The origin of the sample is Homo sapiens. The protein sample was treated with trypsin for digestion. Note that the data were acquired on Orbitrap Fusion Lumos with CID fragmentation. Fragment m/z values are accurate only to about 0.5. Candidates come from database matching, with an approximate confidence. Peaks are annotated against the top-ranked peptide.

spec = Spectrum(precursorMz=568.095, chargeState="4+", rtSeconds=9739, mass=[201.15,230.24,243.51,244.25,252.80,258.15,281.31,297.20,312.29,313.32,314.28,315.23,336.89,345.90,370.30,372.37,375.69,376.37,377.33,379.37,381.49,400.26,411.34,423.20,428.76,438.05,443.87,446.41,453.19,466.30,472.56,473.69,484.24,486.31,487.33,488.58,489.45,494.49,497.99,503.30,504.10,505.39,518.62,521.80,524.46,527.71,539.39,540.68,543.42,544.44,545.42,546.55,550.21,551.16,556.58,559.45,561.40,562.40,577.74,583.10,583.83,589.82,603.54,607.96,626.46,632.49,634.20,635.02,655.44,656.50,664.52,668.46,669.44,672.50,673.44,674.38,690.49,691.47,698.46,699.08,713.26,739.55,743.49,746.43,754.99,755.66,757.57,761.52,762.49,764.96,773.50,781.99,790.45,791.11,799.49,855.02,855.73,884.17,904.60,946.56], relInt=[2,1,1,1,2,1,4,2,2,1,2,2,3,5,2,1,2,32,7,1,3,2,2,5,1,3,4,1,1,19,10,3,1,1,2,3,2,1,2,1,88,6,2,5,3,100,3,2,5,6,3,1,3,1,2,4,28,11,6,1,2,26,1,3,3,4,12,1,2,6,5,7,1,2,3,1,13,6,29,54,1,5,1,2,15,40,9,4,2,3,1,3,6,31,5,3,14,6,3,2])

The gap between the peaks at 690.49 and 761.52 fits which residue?
gap=71.03; residue=alanine (A); residue mass=71.04

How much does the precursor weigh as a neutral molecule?
In daltons, 2268.351, from (m/z − 1.00728) × 4.

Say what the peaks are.
y1: 376.37
y2: 504.10
y3: 561.40
y4: 690.49
y5: 761.52
b4^2: 472.56
b7^2: 634.20
b8^2: 698.46
b9^2: 754.99
b11^2: 855.02
y3-H2O: 543.42
y1 isotope: 377.33
y3 isotope: 562.40
y4 isotope: 691.47
y5 isotope: 762.49

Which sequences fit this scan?
[TMT6plex]-C[Carbamidomethyl]K[TMT6plex]PVPLLELAEGQK[TMT6plex], 99%

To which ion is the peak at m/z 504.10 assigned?
m/z 504.10 is assigned as y2, that is, the last 2 residues (QK), charge 1+.

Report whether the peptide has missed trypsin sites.
No missed sites.

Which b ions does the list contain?
b4, b7, b8, b9 and b11.